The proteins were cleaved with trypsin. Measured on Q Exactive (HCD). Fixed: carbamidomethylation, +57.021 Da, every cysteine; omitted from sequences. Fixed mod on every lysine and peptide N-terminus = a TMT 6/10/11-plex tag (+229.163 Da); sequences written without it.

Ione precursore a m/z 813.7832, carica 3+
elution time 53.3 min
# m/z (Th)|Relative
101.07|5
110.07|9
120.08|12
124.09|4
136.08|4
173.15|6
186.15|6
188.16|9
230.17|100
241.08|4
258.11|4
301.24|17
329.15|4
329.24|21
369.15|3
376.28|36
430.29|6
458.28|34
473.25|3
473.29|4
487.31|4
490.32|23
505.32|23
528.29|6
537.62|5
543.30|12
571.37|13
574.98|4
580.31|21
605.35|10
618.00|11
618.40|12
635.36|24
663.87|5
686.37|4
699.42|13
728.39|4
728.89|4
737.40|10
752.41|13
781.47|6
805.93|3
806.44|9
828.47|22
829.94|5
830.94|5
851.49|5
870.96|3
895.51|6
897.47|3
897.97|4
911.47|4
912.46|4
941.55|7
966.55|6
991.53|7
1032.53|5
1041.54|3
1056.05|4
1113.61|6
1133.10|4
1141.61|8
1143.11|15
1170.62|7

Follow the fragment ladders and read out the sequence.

With m/z 813.7832 and charge 3+, the precursor has a neutral mass of 2438.328 Da.

The y series is read from the C-terminus and starts from water plus a proton (19.018):
y1 376.28: +357.26 = K(+229.16)
y2 505.32: +129.04 = E
y3 618.40: +113.08 = L/I
y4 781.47: +163.07 = Y
y5 895.51: +114.04 = N
y6 966.55: +71.04 = A
y7 1113.61: +147.06 = F
From the last y ion up to MH+: 1325.73 = a gap, not read here

b ions, from the N-terminus, starting at a proton (1.007):
b1 329.24: +328.23 = V with the terminal +229.16
b2 458.28: +129.04 = E
b3 571.37: +113.09 = L/I
b4 699.42: +128.05 = Q
b5 828.47: +129.05 = E
b6 941.55: +113.08 = L/I
b8 1170.62: +229.07 = possibly D + N (order not shown)

b 1170.62 plus y 1113.61 differs from the neutral mass plus two protons by 156.11 = R

Sequence with mass gaps: VELQEL[229.07 Da]RFANYLEK. Leu and Ile weigh the same, so both are written L.

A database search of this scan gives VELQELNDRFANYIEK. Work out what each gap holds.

The gap of 229.07 is ND, calculated 229.070.
Peptide mass: 2438.321 Da (calculated).

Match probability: 99%
Peaks accounted for:
imm(Q): 101.07
imm(F): 120.08
imm(Y): 136.08
intact tag: 230.17
internal QE: 258.11
a1: 301.24
b1: 329.24
y1: 376.28
a2: 430.29
b2: 458.28
y2-H2O: 487.31
y2: 505.32
b3: 571.37
y3: 618.40
y8++: 635.36
b9++: 663.87
b4: 699.42
b10-H2O++: 728.39
b10-NH3++: 728.89
b10++: 737.40
y4: 781.47
y11++: 806.44
b5: 828.47
b12++: 829.94
y12++: 870.96
y5: 895.51
b13++: 911.47
b6: 941.55
y6: 966.55
y14++: 991.53
b15++: 1032.53
y15++: 1056.05
y7: 1113.61
b8: 1170.62